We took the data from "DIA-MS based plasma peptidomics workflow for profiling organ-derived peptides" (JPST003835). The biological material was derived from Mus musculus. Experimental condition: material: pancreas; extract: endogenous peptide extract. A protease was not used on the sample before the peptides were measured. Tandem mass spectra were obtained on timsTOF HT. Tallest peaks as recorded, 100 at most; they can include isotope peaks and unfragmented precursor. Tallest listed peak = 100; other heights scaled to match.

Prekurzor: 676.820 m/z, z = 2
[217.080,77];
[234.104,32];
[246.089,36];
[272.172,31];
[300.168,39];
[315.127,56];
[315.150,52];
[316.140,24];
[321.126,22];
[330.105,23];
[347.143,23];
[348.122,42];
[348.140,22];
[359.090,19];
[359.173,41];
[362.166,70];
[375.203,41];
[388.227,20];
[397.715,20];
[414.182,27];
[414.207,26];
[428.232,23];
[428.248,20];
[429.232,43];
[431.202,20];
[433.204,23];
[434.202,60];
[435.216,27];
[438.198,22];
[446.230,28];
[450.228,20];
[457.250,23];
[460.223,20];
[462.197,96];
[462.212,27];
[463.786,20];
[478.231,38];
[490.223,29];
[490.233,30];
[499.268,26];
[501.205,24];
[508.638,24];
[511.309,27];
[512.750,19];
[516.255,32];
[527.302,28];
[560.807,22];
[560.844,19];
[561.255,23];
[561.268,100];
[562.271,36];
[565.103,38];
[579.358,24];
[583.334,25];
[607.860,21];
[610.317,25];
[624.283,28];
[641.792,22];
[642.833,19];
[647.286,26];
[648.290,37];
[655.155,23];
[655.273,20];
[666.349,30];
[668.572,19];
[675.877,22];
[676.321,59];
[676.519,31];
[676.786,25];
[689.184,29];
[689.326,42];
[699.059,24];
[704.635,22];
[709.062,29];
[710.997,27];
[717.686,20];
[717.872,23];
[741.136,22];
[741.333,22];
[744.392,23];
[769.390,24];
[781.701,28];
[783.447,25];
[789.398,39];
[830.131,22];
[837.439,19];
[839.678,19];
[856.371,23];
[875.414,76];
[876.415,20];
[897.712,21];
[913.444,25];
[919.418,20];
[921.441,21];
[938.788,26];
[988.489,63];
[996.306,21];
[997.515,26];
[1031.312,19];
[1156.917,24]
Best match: AQDFVQWLMNT, confident
Molecular formula: C61H89N15O18S | Monoisotopic mass: 1351.6231 Da | Intensity explained: 30% | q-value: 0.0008 | Source protein: Pro-glucagon (Gcg, P55095) | Protein's organism: Mus musculus | Neutral mass: 1351.625 Da | Order taken from the database: A1-D3, N10-T11
Peak assignments:
234.104  y2
478.231  y4
315.127  b3
462.197  b4
561.268  b5
689.326  b6
875.414  b7
988.489  b8
217.080  y2-NH3
347.143  y3-H2O
348.122  y3-NH3
460.223  y4-H2O
647.286  y5-NH3
434.202  a4
359.173  int(LMN)
375.203  int(FVQ)
428.232  int(QWL)
562.271  b5 M+1
876.415  b7 M+1